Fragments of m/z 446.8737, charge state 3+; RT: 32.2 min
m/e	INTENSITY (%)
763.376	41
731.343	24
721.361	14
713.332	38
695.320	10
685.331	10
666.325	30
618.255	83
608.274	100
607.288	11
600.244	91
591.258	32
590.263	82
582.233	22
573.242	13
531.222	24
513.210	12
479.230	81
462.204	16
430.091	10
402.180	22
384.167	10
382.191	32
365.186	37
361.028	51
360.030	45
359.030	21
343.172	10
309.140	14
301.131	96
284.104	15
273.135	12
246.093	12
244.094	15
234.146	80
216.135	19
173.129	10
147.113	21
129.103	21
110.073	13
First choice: YHTESLQ[Deamidated]NMSK (98%)
Modified residues: deamidation on Q7
Theoretical neutral mass: 1337.5922 Da
Order taken from the database: Y1-H2
Peak identities: 110.073 is imm. H, 129.103 is y1-H2O, 147.113 is y1, 216.135 is y2-H2O, 234.146 is y2, 244.094 is internal Q[Deamidated]N, 246.093 is internal NM, 273.135 is a2, 301.131 is b2, 365.186 is y3, 384.167 is b3-H2O, 402.180 is b3, 462.204 is y4-NH3, 479.230 is y4, 513.210 is b4-H2O, 531.222 is b4, 590.263 is y5-H2O, 600.244 is b5-H2O, 608.274 is y5, 618.255 is b5, 713.332 is b6-H2O, 721.361 is y6, 731.343 is b6

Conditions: Species sampled: Homo sapiens. Peptides were produced with trypsin as the protease. The data were collected using HCD fragmentation.